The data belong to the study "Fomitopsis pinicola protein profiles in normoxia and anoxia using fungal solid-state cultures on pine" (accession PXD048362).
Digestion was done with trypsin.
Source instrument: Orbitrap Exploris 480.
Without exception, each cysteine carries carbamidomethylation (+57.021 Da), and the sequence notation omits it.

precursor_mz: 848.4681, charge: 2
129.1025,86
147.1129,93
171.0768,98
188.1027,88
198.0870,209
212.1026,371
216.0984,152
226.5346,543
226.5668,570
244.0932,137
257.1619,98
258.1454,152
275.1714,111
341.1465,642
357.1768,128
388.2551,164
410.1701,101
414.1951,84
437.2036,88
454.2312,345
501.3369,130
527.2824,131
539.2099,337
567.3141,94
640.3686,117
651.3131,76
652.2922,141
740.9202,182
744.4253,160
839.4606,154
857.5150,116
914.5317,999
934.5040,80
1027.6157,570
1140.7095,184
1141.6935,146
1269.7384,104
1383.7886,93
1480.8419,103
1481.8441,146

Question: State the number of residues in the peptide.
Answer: The peptide has 15 residues.

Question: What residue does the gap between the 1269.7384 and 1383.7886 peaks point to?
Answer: Observed difference: 114.0502. Matching residue: asparagine (N). Residue mass: 114.0429.

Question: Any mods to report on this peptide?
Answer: Negative.

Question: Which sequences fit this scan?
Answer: QSPNELIGINELLQK - 99%

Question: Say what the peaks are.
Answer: 914.53 y8; 341.15 PNE internal; 1027.62 y9; 212.10 PN internal; 454.23 PNEL internal; 539.21 b5-NH3; 198.09 b2-H2O; 1140.71 y10; 740.92 y13²⁺; 388.26 y3; 744.43 y6; 839.46 precursor-H2O²⁺; 216.10 b2; 258.15 y2-NH3; 1481.84 y13+i; 652.29 b6-NH3; 244.09 NE internal; 501.34 y4; 357.18 NEL internal; 857.52 y7; 275.17 y2; 1269.74 y11; 1480.84 y13; 410.17 b4-NH3; 257.16 y2-H2O; 567.31 PNELI internal; 147.11 y1; 1383.79 y12; 188.10 a2; 129.10 y1-H2O; 934.50 b9-H2O; 651.31 b6-H2O